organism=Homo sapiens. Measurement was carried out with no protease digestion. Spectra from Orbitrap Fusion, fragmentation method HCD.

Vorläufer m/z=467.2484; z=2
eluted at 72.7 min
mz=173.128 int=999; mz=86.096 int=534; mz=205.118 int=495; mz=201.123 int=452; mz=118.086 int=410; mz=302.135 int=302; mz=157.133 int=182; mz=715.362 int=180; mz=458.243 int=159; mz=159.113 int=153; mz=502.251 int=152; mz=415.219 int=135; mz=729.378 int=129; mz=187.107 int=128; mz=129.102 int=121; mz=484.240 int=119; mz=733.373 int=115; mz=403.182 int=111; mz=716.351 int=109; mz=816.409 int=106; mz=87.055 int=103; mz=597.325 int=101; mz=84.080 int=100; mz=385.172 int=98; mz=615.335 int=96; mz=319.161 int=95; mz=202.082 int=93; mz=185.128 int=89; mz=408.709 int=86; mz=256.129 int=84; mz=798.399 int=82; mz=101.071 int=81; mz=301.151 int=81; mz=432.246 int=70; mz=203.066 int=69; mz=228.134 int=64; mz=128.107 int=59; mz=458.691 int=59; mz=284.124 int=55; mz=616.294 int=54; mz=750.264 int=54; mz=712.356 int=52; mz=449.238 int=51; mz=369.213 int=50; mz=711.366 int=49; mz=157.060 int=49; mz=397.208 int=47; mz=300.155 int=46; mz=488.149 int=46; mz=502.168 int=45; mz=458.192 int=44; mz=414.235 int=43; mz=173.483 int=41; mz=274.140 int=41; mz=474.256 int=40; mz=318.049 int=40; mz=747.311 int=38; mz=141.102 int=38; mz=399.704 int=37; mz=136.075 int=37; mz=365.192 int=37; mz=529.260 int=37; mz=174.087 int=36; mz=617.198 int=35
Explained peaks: 118.086 is y1, 205.118 is y2, 319.161 is y3, 432.246 is y4, 733.373 is y7, 201.123 is b2, 403.182 is b4, 502.251 is b5, 615.335 is b6, 729.378 is b7, 816.409 is b8, 187.107 is y2-H2O, 301.151 is y3-H2O, 302.135 is y3-NH3, 414.235 is y4-H2O, 415.219 is y4-NH3, 715.362 is y7-H2O, 716.351 is y7-NH3, 385.172 is b4-H2O, 484.240 is b5-H2O, 597.325 is b6-H2O, 711.366 is b7-H2O, 712.356 is b7-NH3, 798.399 is b8-H2O, 173.128 is a2, 474.256 is a5, 458.243 is p-H2O++, 174.087 is internal-NS-CO, 202.082 is internal-NS, 203.066 is internal-SD, 228.134 is internal-LN, 86.096 is immonium L/I, 87.055 is immonium N
Possible sequences:
#1 TVSDVLNSV	near certain, 99%
PTMs: none | Calculated mass: 932.4815 Da | Mass error: +0.8 ppm | Bonds covered: 6 of 8 | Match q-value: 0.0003 | Species: Homo sapiens